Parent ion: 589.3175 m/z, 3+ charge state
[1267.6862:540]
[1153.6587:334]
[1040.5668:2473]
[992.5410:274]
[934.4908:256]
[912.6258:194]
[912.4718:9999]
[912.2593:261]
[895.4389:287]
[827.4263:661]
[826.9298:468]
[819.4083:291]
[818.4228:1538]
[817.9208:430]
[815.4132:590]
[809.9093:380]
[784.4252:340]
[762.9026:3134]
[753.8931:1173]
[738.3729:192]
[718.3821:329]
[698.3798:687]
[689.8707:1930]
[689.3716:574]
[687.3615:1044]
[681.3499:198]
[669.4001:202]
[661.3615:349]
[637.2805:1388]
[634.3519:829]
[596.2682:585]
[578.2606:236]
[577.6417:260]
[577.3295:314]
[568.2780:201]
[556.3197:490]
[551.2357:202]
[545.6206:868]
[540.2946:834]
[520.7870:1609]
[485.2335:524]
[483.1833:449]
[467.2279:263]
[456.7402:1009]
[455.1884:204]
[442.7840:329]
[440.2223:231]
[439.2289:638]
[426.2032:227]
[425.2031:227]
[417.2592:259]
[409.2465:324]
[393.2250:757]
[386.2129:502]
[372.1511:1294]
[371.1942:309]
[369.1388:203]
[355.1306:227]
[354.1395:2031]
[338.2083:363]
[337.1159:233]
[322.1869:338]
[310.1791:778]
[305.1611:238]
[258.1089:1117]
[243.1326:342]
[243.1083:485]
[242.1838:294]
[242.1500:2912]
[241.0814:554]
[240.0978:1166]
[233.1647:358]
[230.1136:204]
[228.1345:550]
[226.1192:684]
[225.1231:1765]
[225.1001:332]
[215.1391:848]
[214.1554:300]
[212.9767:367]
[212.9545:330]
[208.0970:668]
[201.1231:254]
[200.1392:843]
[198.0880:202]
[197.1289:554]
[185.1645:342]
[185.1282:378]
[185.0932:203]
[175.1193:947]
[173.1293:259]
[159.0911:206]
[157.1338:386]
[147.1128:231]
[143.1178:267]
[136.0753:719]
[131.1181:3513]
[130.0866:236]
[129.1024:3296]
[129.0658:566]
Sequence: LQEQNIKPQFFAFR
Assignment confidence: near certain, 99%
Other contenders: -
PTMs: none
Calculated monoisotopic mass: 1764.9311 Da
From protein: TBC1 domain family member 13 (TBC1D13, A0AAA9SJI3)
Protein's organism: Bos taurus
Residues whose order the peaks leave open: none
Fragment matches:
| m/z | ion |
|---|---|
| 175.1193 | y1 |
| 200.1392 | internal-NI-CO |
| 214.1554 | a2 |
| 225.1231 | b2-NH3 |
| 226.1192 | internal-PQ |
| 228.1345 | internal-NI |
| 230.1136 | internal-QE-CO |
| 240.0978 | internal-QE-H2O |
| 242.1500 | b2 |
| 243.1083 | internal-QN |
| 258.1089 | internal-QE |
| 305.1611 | y2-NH3 |
| 322.1869 | y2 |
| 354.1395 | internal-EQN-H2O |
| 371.1942 | b3 |
| 372.1511 | internal-EQN |
| 393.2250 | y3 |
| 456.7402 | y7(2+) |
| 485.2335 | internal-EQNI |
| 520.7870 | y8(2+) |
| 540.2946 | y4 |
| 577.3295 | y9(2+) |
| 596.2682 | b5-NH3 |
| 634.3519 | y10(2+) |
| 687.3615 | y5 |
| 689.8707 | y11-NH3(2+) |
| 698.3798 | y11(2+) |
| 753.8931 | y12-H2O(2+) |
| 762.9026 | y12(2+) |
| 815.4132 | y6 |
| 817.9208 | y13-H2O(2+) |
| 818.4228 | y13-NH3(2+) |
| 826.9298 | y13(2+) |
| 827.4263 | y13(2+) isotope |
| 895.4389 | y7-NH3 |
| 912.4718 | y7 |
| 934.4908 | b8-NH3 |
| 1040.5668 | y8 |
| 1153.6587 | y9 |
| 1267.6862 | y10 |

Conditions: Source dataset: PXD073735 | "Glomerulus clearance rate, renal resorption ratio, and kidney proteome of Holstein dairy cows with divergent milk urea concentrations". The analysed material came from Bos taurus. Recorded for this sample: strain: German Holstein; material: kidney cortex and medulla; medium: total mixed ration, 15% crude protein. Protease for the digest: trypsin. Which instrument? Q Exactive HF.